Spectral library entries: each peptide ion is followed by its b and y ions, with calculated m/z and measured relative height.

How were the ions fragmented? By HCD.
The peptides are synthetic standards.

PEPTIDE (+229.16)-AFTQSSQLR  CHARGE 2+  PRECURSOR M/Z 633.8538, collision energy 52
175.119; 100 <y1>
288.203; 15 <y2>
301.207; 92 <b1>
416.262; 5 <y3>
448.276; 63 <b2>
503.294; 6 <y4>
549.323; 37 <b3>
590.326; 5 <y5>
677.382; 19 <b4>
718.384; 3 <y6>
764.414; 7 <b5>
819.432; 2 <y7>
851.446; 3 <b6>
966.500; 1 <y8>

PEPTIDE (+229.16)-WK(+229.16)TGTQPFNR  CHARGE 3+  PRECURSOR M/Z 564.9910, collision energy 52
175.119; 100 <y1>
289.162; 15 <y2>
331.174; 2 <y5++>
387.257; 22 <b2++>
416.250; 30 <b1>
436.230; 7 <y3>
437.781; 14 <b3++>
466.292; 34 <b4++>
516.816; 23 <b5++>
533.283; 36 <y4>
580.845; 10 <b6++>
661.342; 5 <y5>
762.389; 2 <y6>
819.411; 7 <y7>
920.458; 5 <y8>

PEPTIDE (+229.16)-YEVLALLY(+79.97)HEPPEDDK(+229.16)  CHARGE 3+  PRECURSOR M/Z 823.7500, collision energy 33
376.276; 25 <y1>
393.234; 2 <b1>
416.716; 11 <y5++>
465.243; 80 <y6++>
491.303; 14 <y2>
522.276; 6 <b2>
598.293; 3 <y8++>
606.330; 6 <y3>
621.345; 6 <b3>
706.365; 30 <b9++>
719.808; 5 <y9++>
734.429; 10 <b4>
735.372; 4 <y4>
770.886; 92 <b10++>
805.466; 24 <b5>
819.413; 12 <b11++>
832.425; 18 <y5>
918.550; 24 <b6>
929.478; 100 <y6>
989.974; 2 <b14++>
1031.634; 15 <b7>
1047.487; 3 <b15++>
1058.520; 9 <y7>
1195.579; 2 <y8>
1274.663; 16 <b8>
1411.722; 3 <b9>
1540.765; 6 <b10>

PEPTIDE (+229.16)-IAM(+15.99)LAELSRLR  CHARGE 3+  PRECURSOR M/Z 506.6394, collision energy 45
175.119; 100 <y1>
222.656; 4 <y3++>
266.172; 2 <y4++>
288.203; 18 <y2>
322.714; 41 <y5++>
343.254; 61 <b1>
387.235; 2 <y6++>
414.291; 72 <b2>
422.754; 6 <y7++>
479.296; 11 <y8++>
531.336; 6 <y4>
644.420; 9 <y5>
674.411; 3 <b4>
773.463; 4 <y6>
844.500; 5 <y7>

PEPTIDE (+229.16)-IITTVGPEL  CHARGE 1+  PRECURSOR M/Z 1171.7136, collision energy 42
261.145; 1 <y2>
343.254; 100 <b1>
358.197; 4 <y3>
456.338; 50 <b2>
557.386; 41 <b3>
658.434; 15 <b4>
757.502; 2 <b5>
814.524; 2 <b6>

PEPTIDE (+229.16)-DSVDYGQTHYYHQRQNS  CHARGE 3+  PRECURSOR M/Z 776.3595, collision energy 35
345.197; 18 <b1>
432.229; 9 <b2>
504.252; 23 <y4>
548.252; 19 <y8++>
616.781; 53 <y9++>
632.311; 28 <y5>
646.325; 100 <b4>
667.305; 9 <y10++>
698.323; 19 <b10++>
769.370; 48 <y6>
779.854; 11 <b11++>
809.388; 34 <b5>
841.377; 22 <y13++>
848.384; 13 <b12++>
866.409; 25 <b6>
932.433; 52 <y7>
994.468; 39 <b7>
1095.497; 85 <y8>
1232.556; 21 <y9>
1333.603; 13 <y10>

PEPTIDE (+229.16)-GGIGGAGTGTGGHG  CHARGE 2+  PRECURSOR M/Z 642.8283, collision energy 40
213.098; 100 <y2>
270.120; 26 <y3>
287.192; 11 <b1>
327.141; 26 <y4>
344.213; 22 <b2>
428.189; 12 <y5>
457.297; 26 <b3>
485.210; 11 <y6>
514.319; 19 <b4>
571.340; 37 <b5>
586.258; 5 <y7>
605.312; 3 <b13++>
642.377; 40 <b6>
699.399; 33 <b7>
771.338; 2 <y10>
800.446; 20 <b8>
828.359; 2 <y11>
857.468; 20 <b9>
958.516; 17 <b10>
1015.537; 24 <b11>
1072.558; 28 <b12>

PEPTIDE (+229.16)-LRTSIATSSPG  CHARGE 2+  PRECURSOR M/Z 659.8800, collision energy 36
173.092; 100 <y2>
260.124; 14 <y3>
343.254; 3 <b1>
400.763; 2 <b5++>
436.282; 6 <b6++>
486.806; 13 <b7++>
530.322; 24 <b8++>
573.838; 27 <b9++>
622.364; 1 <b10++>
800.519; 3 <b5>
871.556; 4 <b6>
972.604; 3 <b7>
976.506; 1 <y10>
1059.636; 4 <b8>
1146.668; 10 <b9>

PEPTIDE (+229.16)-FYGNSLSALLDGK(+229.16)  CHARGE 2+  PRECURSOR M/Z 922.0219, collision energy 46
376.276; 14 <y1>
377.239; 89 <b1>
433.297; 100 <y2>
540.302; 30 <b2>
548.324; 18 <y3>
597.323; 24 <b3>
661.408; 12 <y4>
711.366; 43 <b4>
774.492; 7 <y5>
798.398; 33 <b5>
845.529; 4 <y6>
911.482; 15 <b6>
932.561; 5 <y7>
998.514; 19 <b7>
1045.646; 1 <y8>
1069.552; 7 <b8>
1182.636; 2 <b9>